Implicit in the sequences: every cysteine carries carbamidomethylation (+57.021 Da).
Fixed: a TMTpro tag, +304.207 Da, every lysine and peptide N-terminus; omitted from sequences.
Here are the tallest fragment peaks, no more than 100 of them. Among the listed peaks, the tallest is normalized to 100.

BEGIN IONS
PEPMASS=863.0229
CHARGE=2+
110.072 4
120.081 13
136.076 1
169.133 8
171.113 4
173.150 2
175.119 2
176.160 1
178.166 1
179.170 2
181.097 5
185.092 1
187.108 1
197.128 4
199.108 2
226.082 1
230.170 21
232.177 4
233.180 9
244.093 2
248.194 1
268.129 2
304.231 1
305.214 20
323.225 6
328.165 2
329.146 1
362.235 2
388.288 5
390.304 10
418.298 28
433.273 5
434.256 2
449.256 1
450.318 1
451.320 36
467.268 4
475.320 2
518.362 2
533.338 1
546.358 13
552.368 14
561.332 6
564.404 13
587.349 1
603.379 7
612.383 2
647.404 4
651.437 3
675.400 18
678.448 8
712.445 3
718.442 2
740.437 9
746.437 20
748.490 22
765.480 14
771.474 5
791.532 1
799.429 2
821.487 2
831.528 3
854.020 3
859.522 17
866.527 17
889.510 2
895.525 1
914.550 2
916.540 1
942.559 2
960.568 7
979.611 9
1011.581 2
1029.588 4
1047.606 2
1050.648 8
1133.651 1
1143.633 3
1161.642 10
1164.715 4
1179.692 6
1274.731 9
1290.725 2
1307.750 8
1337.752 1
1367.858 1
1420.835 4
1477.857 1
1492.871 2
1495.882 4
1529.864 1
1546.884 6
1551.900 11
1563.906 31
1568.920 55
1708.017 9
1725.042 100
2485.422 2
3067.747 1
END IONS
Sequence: LQEALTSNLK
Est. probability: 99%
Modifications: only the fixed ones
Molecular formula: C64[13C]14H135N15[15N]4O23
Calculated monoisotopic mass: 1724.0329 Da
Share of listed intensity explained: 54%
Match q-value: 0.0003
Protein match: Phosphatidate cytidylyltransferase, mitochondrial (TAMM41, A0A9F2R5V8)
Position in protein: 146-155
Protein's organism: Python bivittatus
Neutral mass: 1724.031 Da
Order not shown by the fragments: none
Assigned peaks: 305.214 intact tag, 329.146 internal QEA, 390.304 a1, 418.298 b1, 451.320 y1, 518.362 a2, 546.358 b2, 564.404 y2, 647.404 a3, 675.400 b3, 678.448 y3, 718.442 a4, 746.437 b4, 765.480 y4, 831.528 a5, 854.020 precursor-H2O++, 859.522 b5, 866.527 y5, 942.559 b6-H2O, 960.568 b6, 979.611 y6, 1029.588 b7-H2O, 1047.606 b7, 1050.648 y7, 1133.651 a8, 1143.633 b8-H2O, 1161.642 b8, 1179.692 y8, 1274.731 b9, 1290.725 y9-NH3, 1307.750 y9, 1725.042 precursor

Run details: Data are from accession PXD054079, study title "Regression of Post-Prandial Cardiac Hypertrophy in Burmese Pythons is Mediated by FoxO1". The analysed material came from Python bivittatus. Sample details: material: heart ventricle tissue; mixed: pooled feeding timepoints (TMT multiplex). Enzyme: trypsin. Data acquired on Q Exactive HF-X. Charge deconvolution was applied to those fragments whose charge was readable.